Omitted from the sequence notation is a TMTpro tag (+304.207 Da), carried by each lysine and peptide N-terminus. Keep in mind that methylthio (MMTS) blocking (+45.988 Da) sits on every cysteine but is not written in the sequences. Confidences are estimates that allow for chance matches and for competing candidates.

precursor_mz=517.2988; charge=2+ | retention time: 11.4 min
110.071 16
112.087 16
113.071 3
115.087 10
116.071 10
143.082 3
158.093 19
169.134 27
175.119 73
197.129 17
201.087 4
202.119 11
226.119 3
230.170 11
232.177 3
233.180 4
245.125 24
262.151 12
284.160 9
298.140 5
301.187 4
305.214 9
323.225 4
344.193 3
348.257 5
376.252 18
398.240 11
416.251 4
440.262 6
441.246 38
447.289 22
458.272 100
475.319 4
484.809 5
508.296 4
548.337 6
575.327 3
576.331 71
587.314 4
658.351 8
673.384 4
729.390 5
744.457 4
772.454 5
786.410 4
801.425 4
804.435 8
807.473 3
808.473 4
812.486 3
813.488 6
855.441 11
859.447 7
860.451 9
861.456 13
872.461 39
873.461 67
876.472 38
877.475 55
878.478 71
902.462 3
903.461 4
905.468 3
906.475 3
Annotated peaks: 175.119 (y_1); 262.151 (y_2); 458.272 (y_4); 587.314 (y_5); 658.351 (y_6); 376.252 (b_1); 447.289 (b_2); 576.331 (b_3); 673.384 (b_4); 772.454 (b_5); 158.093 (y_1-NH3); 245.125 (y_2-NH3); 344.193 (y_3-NH3); 440.262 (y_4-H2O); 441.246 (y_4-NH3); 348.257 (a_1); 548.337 (a_3); 744.457 (a_5); 508.296 (parent-H2O^2); 169.134 (int. PV-CO); 197.129 (int. PV); 201.087 (int. AE); 284.160 (int. PVS); 298.140 (int. AEP); 112.087 (R-NH3 immonium); 305.214 (tag ion)
ID: AAEPVSR (confidence 99%)
Mods: only the fixed ones; Elemental formula: C38[13C]7H77N11[15N]2O14; Precursor error: -5.6 ppm; Explained intensity: 52%; Bonds covered: 6 of 6; Source protein: Septin-9 (SEPTIN9, Q9UHD8); Protein positions: 100-106; Protein's organism: Homo sapiens

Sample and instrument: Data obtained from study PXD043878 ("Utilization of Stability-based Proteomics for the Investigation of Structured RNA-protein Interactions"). The sample was sourced from Homo sapiens. Recorded for this sample: strain: LNCaP; material: nuclear lysate. Protein digestion was performed with trypsin. Fragment spectra were generated by HCD and measured on Orbitrap Exploris 480.